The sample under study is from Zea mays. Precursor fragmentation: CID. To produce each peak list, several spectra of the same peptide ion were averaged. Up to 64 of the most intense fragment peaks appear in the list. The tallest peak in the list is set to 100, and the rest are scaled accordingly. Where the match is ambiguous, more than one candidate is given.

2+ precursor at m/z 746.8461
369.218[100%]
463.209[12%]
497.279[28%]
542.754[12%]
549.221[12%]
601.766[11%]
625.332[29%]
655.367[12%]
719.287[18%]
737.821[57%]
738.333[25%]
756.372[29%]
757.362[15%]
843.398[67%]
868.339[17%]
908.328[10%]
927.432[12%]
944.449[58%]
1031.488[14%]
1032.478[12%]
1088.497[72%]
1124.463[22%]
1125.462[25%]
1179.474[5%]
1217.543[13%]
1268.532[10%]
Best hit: FGAEGSTSMQQPPR (confidence 0.99)
Modifications: none; Monoisotopic mass: 1491.6776 Da; Bonds covered: 9 of 13
Assigned peaks:
369.218 → y3
497.279 → y4
625.332 → y5
756.372 → y6
843.398 → y7
944.449 → y8
1031.488 → y9
1088.497 → y10
1217.543 → y11
549.221 → b6
868.339 → b9
1124.463 → b11
927.432 → y8-NH3
719.287 → b8-H2O
737.821 → precursor-H2O²⁺
738.333 → precursor-NH3²⁺
1032.478 → y9 M+1
1125.462 → b11 M+1